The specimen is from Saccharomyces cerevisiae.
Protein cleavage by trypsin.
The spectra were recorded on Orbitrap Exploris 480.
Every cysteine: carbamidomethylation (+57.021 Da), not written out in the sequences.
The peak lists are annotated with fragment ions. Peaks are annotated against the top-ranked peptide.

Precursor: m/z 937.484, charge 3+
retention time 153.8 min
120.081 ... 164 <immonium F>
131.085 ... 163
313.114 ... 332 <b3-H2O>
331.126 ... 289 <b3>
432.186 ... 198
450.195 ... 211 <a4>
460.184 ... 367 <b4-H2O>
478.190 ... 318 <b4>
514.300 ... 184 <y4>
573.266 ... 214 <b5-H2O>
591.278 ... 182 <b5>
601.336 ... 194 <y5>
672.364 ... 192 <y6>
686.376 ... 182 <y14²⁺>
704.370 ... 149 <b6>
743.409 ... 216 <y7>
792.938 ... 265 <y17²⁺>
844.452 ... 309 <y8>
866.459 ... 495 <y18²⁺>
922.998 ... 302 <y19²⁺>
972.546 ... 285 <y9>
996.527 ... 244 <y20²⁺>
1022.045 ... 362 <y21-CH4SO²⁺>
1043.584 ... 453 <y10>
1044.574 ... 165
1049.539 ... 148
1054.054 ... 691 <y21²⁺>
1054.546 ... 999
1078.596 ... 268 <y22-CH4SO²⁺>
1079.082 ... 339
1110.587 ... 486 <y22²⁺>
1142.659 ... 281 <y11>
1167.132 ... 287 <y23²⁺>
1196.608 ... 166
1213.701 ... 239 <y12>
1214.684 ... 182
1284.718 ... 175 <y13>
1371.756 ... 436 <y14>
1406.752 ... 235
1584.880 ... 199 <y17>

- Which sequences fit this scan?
  ESNFLIDFLM[Oxidation]GGVSAAVAKTAASPIER
Estimated confidence: 0.99